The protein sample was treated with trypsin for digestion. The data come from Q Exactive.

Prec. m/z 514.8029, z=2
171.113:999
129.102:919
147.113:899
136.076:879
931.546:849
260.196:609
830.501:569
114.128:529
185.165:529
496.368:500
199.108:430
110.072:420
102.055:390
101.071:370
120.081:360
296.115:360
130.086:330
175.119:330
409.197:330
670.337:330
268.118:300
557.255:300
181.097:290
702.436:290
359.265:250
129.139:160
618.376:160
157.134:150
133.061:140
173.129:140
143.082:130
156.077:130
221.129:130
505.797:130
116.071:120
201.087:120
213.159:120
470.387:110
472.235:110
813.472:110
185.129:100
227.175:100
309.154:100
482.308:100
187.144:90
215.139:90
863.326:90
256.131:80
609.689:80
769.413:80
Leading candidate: PTQTEIVLK, 99%
Modified residues: none | Molecular formula: C46H81N11O15 | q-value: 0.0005 | Observed mass: 1027.591 Da | Order taken from the database: T4-E5
Annotated peaks:
mz,ion
147.113,y1
260.196,y2
359.265,y3
702.436,y6
830.501,y7
931.546,y8
199.108,b2
557.255,b5
670.337,b6
769.413,b7
129.102,y1-H2O
130.086,y1-NH3
813.472,y7-NH3
181.097,b2-H2O
309.154,b3-H2O
171.113,a2
505.797,precursor-H2O^2
185.165,internal-IV-CO
213.159,internal-IV
101.071,immonium Q
102.055,immonium E